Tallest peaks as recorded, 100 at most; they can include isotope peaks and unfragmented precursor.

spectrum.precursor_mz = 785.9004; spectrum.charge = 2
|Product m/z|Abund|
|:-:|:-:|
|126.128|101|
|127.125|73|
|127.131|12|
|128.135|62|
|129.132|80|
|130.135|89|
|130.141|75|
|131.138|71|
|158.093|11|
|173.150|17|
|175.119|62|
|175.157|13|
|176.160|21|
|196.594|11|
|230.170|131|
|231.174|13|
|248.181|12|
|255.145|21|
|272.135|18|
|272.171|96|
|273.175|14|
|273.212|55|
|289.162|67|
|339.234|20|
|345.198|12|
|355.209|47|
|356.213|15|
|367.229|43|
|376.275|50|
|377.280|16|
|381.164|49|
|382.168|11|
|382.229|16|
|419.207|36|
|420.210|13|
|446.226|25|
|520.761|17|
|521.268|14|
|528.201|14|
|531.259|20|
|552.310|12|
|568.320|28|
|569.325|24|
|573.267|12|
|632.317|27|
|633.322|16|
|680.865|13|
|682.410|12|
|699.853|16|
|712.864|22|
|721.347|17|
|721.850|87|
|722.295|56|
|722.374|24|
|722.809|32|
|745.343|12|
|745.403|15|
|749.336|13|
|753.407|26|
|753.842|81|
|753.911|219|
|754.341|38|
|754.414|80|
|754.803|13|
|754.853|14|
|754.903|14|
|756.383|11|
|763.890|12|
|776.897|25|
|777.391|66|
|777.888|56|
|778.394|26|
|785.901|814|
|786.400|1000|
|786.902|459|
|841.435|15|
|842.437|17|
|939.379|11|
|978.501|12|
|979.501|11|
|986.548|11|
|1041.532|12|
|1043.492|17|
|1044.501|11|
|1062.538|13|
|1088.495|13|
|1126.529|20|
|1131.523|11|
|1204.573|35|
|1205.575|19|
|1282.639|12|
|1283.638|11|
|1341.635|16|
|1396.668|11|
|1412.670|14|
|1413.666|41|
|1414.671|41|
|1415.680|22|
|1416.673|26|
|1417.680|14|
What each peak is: 175.119 -> y1 +R, 289.162 -> y2 +N, 1204.573 -> y10, 367.229 -> b1 +(tmt)-H, 552.310 -> b3 +GQ, 520.761 -> b7^2, 1282.639 -> b9 +LE, 1396.668 -> b10 +N, 158.093 -> y1-NH3, 272.135 -> y2-NH3, 722.374 -> b5-H2O, 339.234 -> a1, 776.897 -> parent-H2O^2, 777.391 -> parent-NH3^2, 785.901 -> parent^2, 230.170 -> cleaved tag, 126.128 -> reporter, 127.125 -> reporter, 127.131 -> reporter, 128.135 -> reporter, 129.132 -> reporter, 130.135 -> reporter, 130.141 -> reporter, 131.138 -> reporter, 231.174 -> cleaved tag iso1, 777.888 -> parent-NH3^2 iso1, 778.394 -> parent-NH3^2 iso2, 786.400 -> parent^2 iso1, 786.902 -> parent^2 iso2, 1205.575 -> y10 iso1, 1283.638 -> b9 iso1
Candidates, best first:
1) (tmt)-HGQSTWNLENR: 0.99
Elemental formula: C64[13C]4H104N21[15N]O21; Monoisotopic mass: 1569.7851 Da; Precursor error: +0.7 ppm; Bond coverage: 5 of 10; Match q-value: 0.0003; Protein: 2,3-bisphosphoglycerate-dependent phosphoglycerate mutase (gpmA, A0A6P1Z9N9); Taxon: Oceanidesulfovibrio marinus; Measured neutral mass: 1569.786 Da

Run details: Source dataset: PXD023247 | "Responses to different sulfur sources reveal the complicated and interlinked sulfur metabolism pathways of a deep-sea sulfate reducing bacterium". The biological source of the sample is Oceanidesulfovibrio marinus. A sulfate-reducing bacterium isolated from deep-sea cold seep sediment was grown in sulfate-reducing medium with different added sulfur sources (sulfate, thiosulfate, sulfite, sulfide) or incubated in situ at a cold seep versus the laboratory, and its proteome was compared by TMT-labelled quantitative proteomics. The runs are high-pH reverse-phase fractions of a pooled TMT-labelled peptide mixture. Sample details: run type: fraction series; strain: CS1; material: cells. Enzymatic digestion was performed using trypsin. These are HCD spectra acquired on Q Exactive Plus.